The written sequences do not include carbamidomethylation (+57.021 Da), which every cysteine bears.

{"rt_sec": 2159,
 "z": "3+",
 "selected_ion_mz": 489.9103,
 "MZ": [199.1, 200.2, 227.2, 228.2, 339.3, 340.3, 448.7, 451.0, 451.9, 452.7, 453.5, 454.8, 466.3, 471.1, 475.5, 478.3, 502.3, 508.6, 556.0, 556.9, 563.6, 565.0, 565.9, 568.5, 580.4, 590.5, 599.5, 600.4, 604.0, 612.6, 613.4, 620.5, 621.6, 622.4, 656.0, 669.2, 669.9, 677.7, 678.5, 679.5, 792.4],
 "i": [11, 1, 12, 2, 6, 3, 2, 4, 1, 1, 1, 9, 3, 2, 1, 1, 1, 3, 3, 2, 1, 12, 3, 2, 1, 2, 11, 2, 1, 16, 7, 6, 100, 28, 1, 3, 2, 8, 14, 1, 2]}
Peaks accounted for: -
Putative peptide: not identified
Observed mass: 1466.709 Da

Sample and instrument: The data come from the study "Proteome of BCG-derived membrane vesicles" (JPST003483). Taxonomy: Mycobacterium tuberculosis variant bovis BCG. Recorded for this sample: strain: BCG; material: membrane vesicles; extract: SDS-PAGE in-gel tryptic digest. The digesting enzyme was trypsin. Tandem mass spectra were obtained on LTQ Orbitrap Velos Pro. MS2 resolution: low (0.5 m/z tolerance).